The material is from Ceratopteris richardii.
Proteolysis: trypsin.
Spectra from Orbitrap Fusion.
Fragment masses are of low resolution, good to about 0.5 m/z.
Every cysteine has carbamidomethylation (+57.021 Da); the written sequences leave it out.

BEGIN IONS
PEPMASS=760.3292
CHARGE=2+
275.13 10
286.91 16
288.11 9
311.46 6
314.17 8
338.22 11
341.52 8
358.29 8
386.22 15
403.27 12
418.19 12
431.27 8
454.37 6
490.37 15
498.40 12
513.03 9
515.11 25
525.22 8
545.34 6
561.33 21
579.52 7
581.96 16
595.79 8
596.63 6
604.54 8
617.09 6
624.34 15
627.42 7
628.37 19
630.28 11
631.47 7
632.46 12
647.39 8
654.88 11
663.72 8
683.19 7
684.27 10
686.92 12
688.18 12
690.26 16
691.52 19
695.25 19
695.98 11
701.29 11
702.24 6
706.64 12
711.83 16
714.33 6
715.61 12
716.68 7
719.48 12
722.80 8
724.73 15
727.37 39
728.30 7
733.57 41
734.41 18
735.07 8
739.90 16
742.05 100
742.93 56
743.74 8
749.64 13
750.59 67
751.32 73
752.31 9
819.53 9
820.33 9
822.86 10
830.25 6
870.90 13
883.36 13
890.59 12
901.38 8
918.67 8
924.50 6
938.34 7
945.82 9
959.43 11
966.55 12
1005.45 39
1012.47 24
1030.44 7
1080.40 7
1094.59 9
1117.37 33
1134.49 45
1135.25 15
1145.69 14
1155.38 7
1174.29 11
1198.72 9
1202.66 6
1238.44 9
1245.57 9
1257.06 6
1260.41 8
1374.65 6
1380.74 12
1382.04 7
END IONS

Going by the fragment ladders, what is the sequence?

In neutral form, the 2+ precursor at m/z 760.3292 has a mass of 1518.644 Da.

y ions read from the C-terminal end; the starting point is water plus a proton (19.018):
y2 275.13: +256.11 = tentatively K/Q + K/Q
y? 403.27: +128.14 = a gap consistent with K/Q, or A + G
y? 490.37: +87.10 = S
y? 561.33: +70.96 = A
y? 690.26: +128.93 = E
y? 819.53: +129.27 = E
y? 890.59: +71.06 = A
y? 1005.45: +114.86 = D
y? 1134.49: +129.04 = E
Whole peptide (MH+) minus the last y ion: 385.16 = an open gap

b ions, from the N-terminus, starting at a proton (1.007):
b? 286.91: +285.90 = an open gap
b? 386.22: +99.31 = V
b? 515.11: +128.89 = E
b? 630.28: +115.17 = D
b? 701.29: +71.01 = A
b? 830.25: +128.96 = E
b? 959.43: +129.18 = E
b? 1030.44: +71.01 = A
b? 1117.37: +86.93 = S
b? 1174.29: +56.92 = G
b? 1245.57: +71.28 = A
Mass difference, last b ion to MH+ minus H2O: 256.07 = tentatively K/Q + K/Q

Sequence with mass gaps: <285.90>VEDAEEASGA<256.11>.

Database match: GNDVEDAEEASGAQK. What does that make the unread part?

Gap 285.90 -> GND (286.091)
Gap 256.11 -> QK (256.154)
The whole peptide comes to 1518.643 Da, against 1518.644 measured.

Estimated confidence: 99%
Fragment annotation:
* 275.13 = y2+
* 403.27 = y4+
* 490.37 = y5+
* 561.33 = y6+
* 690.26 = y7+
* 819.53 = y8+
* 890.59 = y9+
* 1005.45 = y10+
* 1134.49 = y11+
* 286.91 = b3+
* 386.22 = b4+
* 515.11 = b5+
* 630.28 = b6+
* 701.29 = b7+
* 830.25 = b8+
* 959.43 = b9+
* 1030.44 = b10+
* 1117.37 = b11+
* 1174.29 = b12+
* 1245.57 = b13+
* 683.19 = b7-H2O+
* 684.27 = b7-NH3+
* 1012.47 = b10-H2O+
* 358.29 = a4+
* 751.32 = precursor-H2O++
* 702.24 = b7+ isotope